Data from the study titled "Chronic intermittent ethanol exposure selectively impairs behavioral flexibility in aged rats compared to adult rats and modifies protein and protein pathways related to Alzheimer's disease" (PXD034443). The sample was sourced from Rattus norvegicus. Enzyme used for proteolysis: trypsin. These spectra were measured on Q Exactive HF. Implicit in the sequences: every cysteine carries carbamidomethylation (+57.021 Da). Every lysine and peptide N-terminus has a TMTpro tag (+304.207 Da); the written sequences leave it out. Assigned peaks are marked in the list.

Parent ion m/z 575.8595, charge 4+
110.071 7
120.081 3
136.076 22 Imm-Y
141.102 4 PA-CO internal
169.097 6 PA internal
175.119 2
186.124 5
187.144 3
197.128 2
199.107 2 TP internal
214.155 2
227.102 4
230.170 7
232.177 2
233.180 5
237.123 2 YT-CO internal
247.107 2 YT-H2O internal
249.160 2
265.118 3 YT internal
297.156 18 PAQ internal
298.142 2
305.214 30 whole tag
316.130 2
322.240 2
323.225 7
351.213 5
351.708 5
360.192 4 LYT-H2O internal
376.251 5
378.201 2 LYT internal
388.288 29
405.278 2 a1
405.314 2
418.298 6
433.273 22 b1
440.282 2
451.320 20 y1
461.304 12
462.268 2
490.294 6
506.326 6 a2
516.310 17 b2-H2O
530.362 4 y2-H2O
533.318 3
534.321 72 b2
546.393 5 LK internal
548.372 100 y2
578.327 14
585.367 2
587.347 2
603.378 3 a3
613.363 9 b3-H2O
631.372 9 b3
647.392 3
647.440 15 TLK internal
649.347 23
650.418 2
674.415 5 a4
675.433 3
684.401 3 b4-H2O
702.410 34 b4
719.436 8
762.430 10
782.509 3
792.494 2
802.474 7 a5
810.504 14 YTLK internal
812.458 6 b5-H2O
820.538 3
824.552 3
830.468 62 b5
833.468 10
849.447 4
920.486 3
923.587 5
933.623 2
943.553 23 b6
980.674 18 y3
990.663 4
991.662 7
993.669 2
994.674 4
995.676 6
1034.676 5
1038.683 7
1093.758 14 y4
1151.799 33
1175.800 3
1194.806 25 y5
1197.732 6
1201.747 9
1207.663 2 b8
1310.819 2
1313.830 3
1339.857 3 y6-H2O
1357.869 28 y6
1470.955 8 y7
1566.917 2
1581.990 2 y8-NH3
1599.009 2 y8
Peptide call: QTPAQLYTLKPK, 99%
Modified residues: only the fixed ones
Formula: C88[13C]21H181N19[15N]6O27
Precursor mass error: +0.2 ppm
Bonds covered: 11 of 11
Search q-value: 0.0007
Taxon: Rattus norvegicus
Neutral mass: 2299.409 Da
Peptide ends: one end was not made by the enzyme
Order taken from the database: none